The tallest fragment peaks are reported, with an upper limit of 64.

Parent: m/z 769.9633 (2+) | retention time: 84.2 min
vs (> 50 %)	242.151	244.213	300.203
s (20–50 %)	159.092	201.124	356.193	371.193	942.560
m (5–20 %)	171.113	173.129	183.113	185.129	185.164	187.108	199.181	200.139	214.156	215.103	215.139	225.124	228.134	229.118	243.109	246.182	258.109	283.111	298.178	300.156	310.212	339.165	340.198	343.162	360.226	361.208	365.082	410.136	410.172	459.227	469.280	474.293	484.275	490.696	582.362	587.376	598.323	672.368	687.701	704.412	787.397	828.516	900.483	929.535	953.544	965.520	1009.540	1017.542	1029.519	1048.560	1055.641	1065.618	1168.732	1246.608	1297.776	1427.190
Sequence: LQEILNQLLIDVK - secure, 99%
Molecular formula: C70H123N17O21
Calculated mass: 1537.9079 Da
Mass error: +2.7 ppm
Share of listed intensity explained: 34%
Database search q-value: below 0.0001
Protein: Uncharacterized protein (EHI_027540, C4M1U2)
Organism: Entamoeba histolytica
Order not fixed by the main ion series: L1-Q2, Q7-L8, V12-K13
Marked peaks:
| m/z | ion |
|---|---|
| 214.16 | a2 |
| 225.12 | b2-17 |
| 242.15 | b2 |
| 246.18 | y2 |
| 356.19 | internal LNQ |
| 361.21 | y3 |
| 371.19 | b3 |
| 469.28 | internal ILNQ |
| 474.29 | y4 |
| 484.28 | b4 |
| 587.38 | y5 |
| 704.41 | y12-18^2 |
| 828.52 | y7 |
| 942.56 | y8 |
| 1055.64 | y9 |
| 1065.62 | b9 |
| 1168.73 | y10 |
| 1297.78 | y11 |

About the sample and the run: Organism(s): Entamoeba histolytica HM-1:IMSS. Sample details: strain: HM-1:IMSS; material: trophozoites; genotype: HA-EhRacM overexpression; treatment: DSP crosslinking; medium: BIS medium; extract: anti-HA co-immunoprecipitation eluate. Protease used: trypsin. The spectra were recorded on Orbitrap Fusion Lumos.